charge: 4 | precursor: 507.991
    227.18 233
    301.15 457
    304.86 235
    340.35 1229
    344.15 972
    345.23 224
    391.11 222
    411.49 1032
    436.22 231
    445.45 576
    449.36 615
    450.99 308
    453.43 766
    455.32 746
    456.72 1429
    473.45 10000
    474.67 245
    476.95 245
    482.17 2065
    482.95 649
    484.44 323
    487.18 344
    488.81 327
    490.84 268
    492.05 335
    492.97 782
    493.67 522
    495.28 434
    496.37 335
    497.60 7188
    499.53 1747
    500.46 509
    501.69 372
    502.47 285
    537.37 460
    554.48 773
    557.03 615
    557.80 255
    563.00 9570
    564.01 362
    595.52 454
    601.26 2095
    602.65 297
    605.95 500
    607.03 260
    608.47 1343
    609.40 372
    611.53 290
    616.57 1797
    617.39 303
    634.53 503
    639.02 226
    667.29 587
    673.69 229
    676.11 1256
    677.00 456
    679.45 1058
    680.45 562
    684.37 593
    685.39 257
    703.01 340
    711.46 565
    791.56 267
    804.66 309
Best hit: [Carbamyl]-YHPDKNPDNPEAADKFK
Confidence: probable
Next best: none found
Theoretical neutral mass: 2027.9337 Da; Explained intensity: 32%; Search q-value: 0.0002; Species: Mus musculus; Residues the ladder does not order: Y1-H2, P3-K5, P7-E11, D14-K17
Peaks accounted for:
    227.18 233 [unknown]
    301.15 457 [unknown]
    304.86 235 [unknown]
    340.35 1229 [y6++]
    344.15 972 [b2]
    345.23 224 [unknown]
    391.11 222 [unknown]
    411.49 1032 [y11+++]
    436.22 231 [unknown]
    445.45 576 [unknown]
    449.36 615 [unknown]
    450.99 308 [unknown]
    453.43 766 [unknown]
    455.32 746 [unknown]
    456.72 1429 [unknown]
    473.45 10000 [unknown]
    474.67 245 [unknown]
    476.95 245 [unknown]
    482.17 2065 [unknown]
    482.95 649 [unknown]
    484.44 323 [unknown]
    487.18 344 [unknown]
    488.81 327 [unknown]
    490.84 268 [unknown]
    492.05 335 [unknown]
    492.97 782 [unknown]
    493.67 522 [unknown]
    495.28 434 [unknown]
    496.37 335 [unknown]
    497.60 7188 [unknown]
    499.53 1747 [unknown]
    500.46 509 [unknown]
    501.69 372 [unknown]
    502.47 285 [unknown]
    537.37 460 [y4]
    554.48 773 [unknown]
    557.03 615 [unknown]
    557.80 255 [unknown]
    563.00 9570 [b9++ or y15+++]
    564.01 362 [unknown]
    595.52 454 [unknown]
    601.26 2095 [unknown]
    602.65 297 [unknown]
    605.95 500 [unknown]
    607.03 260 [unknown]
    608.47 1343 [y5]
    609.40 372 [y5 iso1]
    611.53 290 [unknown]
    616.57 1797 [y11++]
    617.39 303 [unknown]
    634.53 503 [unknown]
    639.02 226 [unknown]
    667.29 587 [unknown]
    673.69 229 [unknown]
    676.11 1256 [b11++]
    677.00 456 [unknown]
    679.45 1058 [y6]
    680.45 562 [y6 iso1]
    684.37 593 [b5]
    685.39 257 [b5 iso1]
    703.01 340 [unknown]
    711.46 565 [unknown]
    791.56 267 [unknown]
    804.66 309 [unknown]

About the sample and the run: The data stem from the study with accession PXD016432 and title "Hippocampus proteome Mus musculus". The analysed material came from Mus musculus. The digest was prepared with trypsin. MS instrument: Orbitrap Fusion ETD | fragmentation: CID. Fragment masses are of low resolution, good to about 0.5 m/z.